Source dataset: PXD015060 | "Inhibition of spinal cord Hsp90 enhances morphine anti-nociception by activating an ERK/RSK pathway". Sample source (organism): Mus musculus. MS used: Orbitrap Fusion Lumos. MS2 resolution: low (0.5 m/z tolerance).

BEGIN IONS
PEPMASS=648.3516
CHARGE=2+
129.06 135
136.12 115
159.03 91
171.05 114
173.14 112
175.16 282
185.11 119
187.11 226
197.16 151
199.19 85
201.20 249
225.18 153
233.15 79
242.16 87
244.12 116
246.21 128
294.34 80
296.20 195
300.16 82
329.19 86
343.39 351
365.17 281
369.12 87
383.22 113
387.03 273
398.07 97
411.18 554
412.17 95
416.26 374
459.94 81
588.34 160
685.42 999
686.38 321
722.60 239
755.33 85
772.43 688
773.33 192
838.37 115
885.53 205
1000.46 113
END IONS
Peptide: [Ammonia-loss]-QIADLSPGDKLR
Confidence: high, 99%
Mods: ammonia loss on the N-terminus | Elemental formula: C56H94N16O19 | Monoisotopic mass: 1294.6881 Da | From protein: NCK-interacting protein with SH3 domain (Nckipsd, Q9ESJ4) | Protein positions: 638-649 | Taxon: Mus musculus
Assigned peaks:
- y6, 685.42
- y7, 772.43
- b4, 411.18
- y3, 416.26
- y6²⁺, 343.39
- y6 isotope, 686.38
- y1, 175.16
- y7²⁺, 387.03
- y8, 885.53
- b3, 296.20
- y7 isotope, 773.33
- y5, 588.34
- b2, 225.18
- a2, 197.16
- a4, 383.22
- y9, 1000.46
- b4 isotope, 412.17